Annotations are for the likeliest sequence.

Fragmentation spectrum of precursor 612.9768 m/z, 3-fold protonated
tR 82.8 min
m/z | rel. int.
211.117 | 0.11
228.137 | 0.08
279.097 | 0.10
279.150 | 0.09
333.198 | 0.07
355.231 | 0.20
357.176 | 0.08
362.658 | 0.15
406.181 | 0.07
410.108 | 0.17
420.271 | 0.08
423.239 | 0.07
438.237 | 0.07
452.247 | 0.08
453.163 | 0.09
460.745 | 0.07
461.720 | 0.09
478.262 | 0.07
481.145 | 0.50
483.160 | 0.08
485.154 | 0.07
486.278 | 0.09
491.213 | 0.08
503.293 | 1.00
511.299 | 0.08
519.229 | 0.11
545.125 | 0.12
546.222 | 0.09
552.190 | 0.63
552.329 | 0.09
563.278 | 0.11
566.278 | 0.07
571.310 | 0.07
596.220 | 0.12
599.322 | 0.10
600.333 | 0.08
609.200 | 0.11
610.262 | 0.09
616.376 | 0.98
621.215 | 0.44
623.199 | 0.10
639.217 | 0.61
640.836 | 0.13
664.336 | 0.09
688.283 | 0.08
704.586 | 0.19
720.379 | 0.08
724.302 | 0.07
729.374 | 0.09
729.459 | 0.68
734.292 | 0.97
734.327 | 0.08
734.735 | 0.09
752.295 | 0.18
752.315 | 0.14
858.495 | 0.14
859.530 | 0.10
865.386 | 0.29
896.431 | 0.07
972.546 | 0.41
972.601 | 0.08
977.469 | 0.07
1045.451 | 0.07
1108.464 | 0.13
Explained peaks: [(503.29, "y4"), (616.38, "y5"), (729.46, "y6"), (858.50, "y7"), (972.55, "y8"), (410.11, "b3"), (481.15, "b4"), (552.19, "b5"), (639.22, "b6"), (752.30, "b7"), (865.39, "b8"), (1108.46, "b10"), (478.26, "y8-NH3++"), (621.22, "b6-H2O"), (734.29, "b7-H2O"), (546.22, "b10-NH3++"), (724.30, "a7"), (355.23, "int. LLQ"), (357.18, "int. INE")]
Possible peptides:
1) C(+39.99)EHAASIINELLQSIR (medium, 70%)

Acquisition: Sample conditions: extract: PBS wash with protease inhibitors. Cleaved with trypsin. MS instrument: timsTOF Pro.